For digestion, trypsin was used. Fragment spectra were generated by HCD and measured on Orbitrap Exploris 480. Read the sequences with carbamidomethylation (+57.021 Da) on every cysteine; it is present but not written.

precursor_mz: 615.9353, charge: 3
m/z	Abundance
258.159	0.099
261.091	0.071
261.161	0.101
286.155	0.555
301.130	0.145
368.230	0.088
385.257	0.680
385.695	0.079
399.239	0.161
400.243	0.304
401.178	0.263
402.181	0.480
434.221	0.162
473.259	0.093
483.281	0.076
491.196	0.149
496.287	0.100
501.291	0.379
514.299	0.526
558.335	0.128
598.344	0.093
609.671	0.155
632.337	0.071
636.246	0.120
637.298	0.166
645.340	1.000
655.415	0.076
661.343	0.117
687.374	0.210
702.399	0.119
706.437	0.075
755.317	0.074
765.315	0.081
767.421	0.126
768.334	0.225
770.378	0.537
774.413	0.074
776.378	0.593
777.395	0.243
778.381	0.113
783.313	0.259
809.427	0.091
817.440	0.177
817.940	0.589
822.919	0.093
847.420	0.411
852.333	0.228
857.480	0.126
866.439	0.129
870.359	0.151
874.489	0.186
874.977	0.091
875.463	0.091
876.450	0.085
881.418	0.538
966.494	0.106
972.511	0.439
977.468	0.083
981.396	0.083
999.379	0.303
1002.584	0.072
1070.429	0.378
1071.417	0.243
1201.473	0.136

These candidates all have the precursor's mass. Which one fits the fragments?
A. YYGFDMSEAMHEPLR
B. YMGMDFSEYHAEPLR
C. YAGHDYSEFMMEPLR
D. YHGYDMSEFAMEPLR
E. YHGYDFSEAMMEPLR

(E)
Counting the matched b and y ions gives 2 for A, 2 for B, 6 for C, 6 for D and 12 for E.

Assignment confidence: 0.99
Fragment annotation: 301.13 is b2; 368.23 is y3-17; 385.26 is y3; 491.20 is b8-18(2+); 496.29 is y4-18; 514.30 is y4; 636.25 is b5; 645.34 is y5; 755.32 is a6; 776.38 is y6; 783.31 is b6; 847.42 is y7; 852.33 is b7-18; 870.36 is b7; 999.38 is b8; 1070.43 is b9; 1201.47 is b10